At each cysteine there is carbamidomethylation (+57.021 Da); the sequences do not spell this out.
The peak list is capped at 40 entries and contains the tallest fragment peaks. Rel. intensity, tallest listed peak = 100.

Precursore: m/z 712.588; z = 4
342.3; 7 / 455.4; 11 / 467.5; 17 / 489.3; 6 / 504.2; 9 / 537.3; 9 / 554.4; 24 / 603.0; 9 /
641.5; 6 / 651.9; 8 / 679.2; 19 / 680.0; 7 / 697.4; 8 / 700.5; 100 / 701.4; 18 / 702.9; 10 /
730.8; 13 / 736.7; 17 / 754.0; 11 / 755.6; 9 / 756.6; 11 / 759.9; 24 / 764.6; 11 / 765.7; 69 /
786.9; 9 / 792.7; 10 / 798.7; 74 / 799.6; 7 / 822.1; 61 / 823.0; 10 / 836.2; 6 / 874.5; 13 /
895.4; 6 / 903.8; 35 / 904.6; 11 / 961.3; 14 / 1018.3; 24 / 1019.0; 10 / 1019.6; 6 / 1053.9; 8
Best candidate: LNNLVSTANDYDQPFCASHLHFQR
Est. probability: 0.99
Could also be: none
Modifications: only the fixed ones; Theoretical neutral mass: 2846.3195 Da; Explained intensity: 76%; Bonds covered: 11 of 23; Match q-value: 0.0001; Protein match: Large ribosomal subunit protein mL43 (Tb04.3I12.430, Q583E5); Organism: Trypanosoma brucei
Identified fragments: b(3) = 342.3, b(4) = 455.4, b(5)-NH3 = 537.3, b(5) = 554.4, y(14)^3+ = 603.0, b(6) = 641.5, y(10)^2+ or b(12)-H2O^2+ = 651.9, y(16)^3+ = 679.2, y(5) = 700.5, y(5) isotope = 701.4, y(17)^3+ = 702.9, y(18)^3+ = 736.7, y(12)-H2O^2+ = 755.6, y(12)^2+ or b(14)-H2O^2+ = 764.6, y(19)^3+ = 765.7, y(20)^3+ = 798.7, y(13)^2+ = 822.1, y(21)^3+ = 836.2, y(22)^3+ = 874.5, y(14)^2+ = 903.8, y(15)^2+ = 961.3, y(16)^2+ = 1018.3, y(17)^2+ = 1053.9

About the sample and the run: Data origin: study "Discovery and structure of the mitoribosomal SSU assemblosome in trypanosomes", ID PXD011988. The sample was taken from Trypanosoma brucei brucei TREU927. Affinity-purified small subunit assembly intermediate of the Trypanosoma brucei mitochondrial ribosome was analysed by LC-MS/MS to inventory mitoribosomal proteins and maturation factors. The inventory supported a cryo-EM structure. No comparison groups are designed. Experimental condition: strain: TREU927; material: affinity-purified mitoribosomal small subunit assembly intermediate. The enzyme used for digestion was trypsin. Tandem mass spectra were obtained on LTQ Orbitrap Elite. Fragment masses are of low resolution, good to about 0.5 m/z.